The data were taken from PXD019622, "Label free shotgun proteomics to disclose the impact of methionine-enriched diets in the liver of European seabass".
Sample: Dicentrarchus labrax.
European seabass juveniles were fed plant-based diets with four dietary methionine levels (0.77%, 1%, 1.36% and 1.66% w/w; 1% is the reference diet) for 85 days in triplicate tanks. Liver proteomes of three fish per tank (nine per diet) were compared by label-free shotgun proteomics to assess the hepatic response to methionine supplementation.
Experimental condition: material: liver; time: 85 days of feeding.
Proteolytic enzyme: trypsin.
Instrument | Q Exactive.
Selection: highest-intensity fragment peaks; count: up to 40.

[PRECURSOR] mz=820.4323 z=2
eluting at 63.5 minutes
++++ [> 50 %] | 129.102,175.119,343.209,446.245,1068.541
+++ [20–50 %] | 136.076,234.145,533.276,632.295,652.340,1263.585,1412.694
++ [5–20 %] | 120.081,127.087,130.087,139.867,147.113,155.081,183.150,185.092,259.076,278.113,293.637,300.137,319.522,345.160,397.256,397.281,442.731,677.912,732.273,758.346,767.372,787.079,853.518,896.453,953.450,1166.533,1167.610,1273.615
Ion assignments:
147.113  y1 +K
446.245  y4 +PAM
533.276  y5 +S
896.453  y8 +SYL
1068.541  y10 +TA
1167.610  y11 +V
1412.694  y13 +NM
129.102  y1-H2O
130.087  y1-NH3
300.137  int(PAM)
345.160  int(VNM)
136.076  imm(Y)
What it could be: {"KVNMVTASYLSPAMK": "high, 99%"}
Monoisotopic mass: 1638.8473 Da | Precursor error: +1.7 ppm | Intensity explained: 42% | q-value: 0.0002 | From protein: Alpha-aminoadipic semialdehyde synthase, mitochondrial (aass, A0A8C4F600) | Protein positions: 607-621 | Species: Dicentrarchus labrax | Measured neutral mass: 1638.850 Da | Residues whose order the peaks leave open: K1-V2, N3-M4, T6-A7, S8-L10, P12-M14